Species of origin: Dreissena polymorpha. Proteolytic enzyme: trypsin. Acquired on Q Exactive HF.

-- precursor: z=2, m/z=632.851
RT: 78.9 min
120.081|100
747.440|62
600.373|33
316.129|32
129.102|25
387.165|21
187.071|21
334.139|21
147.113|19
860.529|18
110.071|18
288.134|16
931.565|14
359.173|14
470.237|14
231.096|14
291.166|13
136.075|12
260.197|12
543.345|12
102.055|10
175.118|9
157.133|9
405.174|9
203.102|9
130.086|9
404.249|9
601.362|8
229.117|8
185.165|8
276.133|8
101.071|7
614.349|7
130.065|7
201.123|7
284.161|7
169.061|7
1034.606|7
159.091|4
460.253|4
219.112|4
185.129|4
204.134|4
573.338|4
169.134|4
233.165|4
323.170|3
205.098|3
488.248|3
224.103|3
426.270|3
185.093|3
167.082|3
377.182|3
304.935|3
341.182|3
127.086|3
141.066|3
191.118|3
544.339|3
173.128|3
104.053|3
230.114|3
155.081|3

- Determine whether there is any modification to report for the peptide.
  No modifications to list.

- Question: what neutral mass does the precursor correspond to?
  Subtract 1.00728 from the m/z and multiply the result by 2: 1263.687 Da.

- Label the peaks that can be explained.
  y(1)+ 147.113
y(2)+ 260.197
y(5)+ 543.345
y(6)+ 600.373
y(7)+ 747.440
y(8)+ 860.529
y(9)+ 931.565
b(2)+ 187.071
b(3)+ 334.139
b(4)+ 405.174
y(1)-H2O+ 129.102
y(1)-NH3+ 130.086
b(2)-H2O+ 169.061
b(3)-H2O+ 316.129
b(4)-H2O+ 387.165
a(1)+ 102.055
a(4)+ 377.182
internal-GP-CO 127.086
internal-GP 155.081
internal-AI-CO 157.133
internal-PS-H2O 167.082
internal-PS 185.093
internal-AI 185.129
internal-FA-CO 191.118
internal-GF 205.098
internal-FA 219.112
internal-GFA 276.133
internal-PSV 284.161
internal-GPSV 341.182
immonium F 120.081

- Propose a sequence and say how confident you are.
  EGFAIFGPSVIK, probability 0.99

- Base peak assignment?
  At m/z 120.081 the ion is immonium F, which denotes the immonium ion of phenylalanine.

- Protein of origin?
  Uncharacterized protein (DPMN_089888, A0A9D4KXN5), residues 890 to 901 (other genes whose proteins hold it: 1).

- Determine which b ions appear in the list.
  b2, b3 and b4.

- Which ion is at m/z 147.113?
  m/z 147.113 is y(1)+: the last residue (K), charge 1+.